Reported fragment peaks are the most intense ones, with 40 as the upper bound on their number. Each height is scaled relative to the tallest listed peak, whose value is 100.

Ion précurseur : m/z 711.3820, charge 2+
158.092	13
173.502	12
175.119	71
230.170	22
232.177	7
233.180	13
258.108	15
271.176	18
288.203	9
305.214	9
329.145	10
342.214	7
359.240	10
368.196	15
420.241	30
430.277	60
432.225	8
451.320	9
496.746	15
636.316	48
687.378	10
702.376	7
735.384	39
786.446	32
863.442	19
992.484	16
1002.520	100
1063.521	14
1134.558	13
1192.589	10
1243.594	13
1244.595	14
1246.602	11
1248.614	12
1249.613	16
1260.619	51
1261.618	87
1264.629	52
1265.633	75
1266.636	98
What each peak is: 175.119 = y(1) +R | 288.203 = y(2) +L | 359.240 = y(3) +A | 430.277 = y(4) +A | 687.378 = y(6) +QE | 786.446 = y(7) +V | 1002.520 = y(9) +SE | 420.241 = b(1) +[+304.2071]-D | 636.316 = b(3) +SE | 735.384 = b(4) +V | 863.442 = b(5) +Q | 992.484 = b(6) +E | 1063.521 = b(7) +A | 1134.558 = b(8) +A | 158.092 = y(1)-NH3 | 271.176 = y(2)-NH3 | 342.214 = y(3)-NH3 | 702.376 = prec-H2O++ | 258.108 = QE internal | 329.145 = QEA internal | 305.214 = tag ion
Sequence: [+304.2071]-DSEVQEAALR
Confidence: 99%
Other contenders: none
Precursor error: +0.8 ppm
Cleavages seen: 8 of 9
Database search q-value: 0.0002
Protein's organism: Rattus norvegicus
Observed mass: 1420.749 Da
Order not fixed by the main ion series: S2-E3

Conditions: The biological source of the sample is Rattus norvegicus. The enzyme used for digestion was trypsin. MS2 spectra: HCD, acquired on Orbitrap Fusion.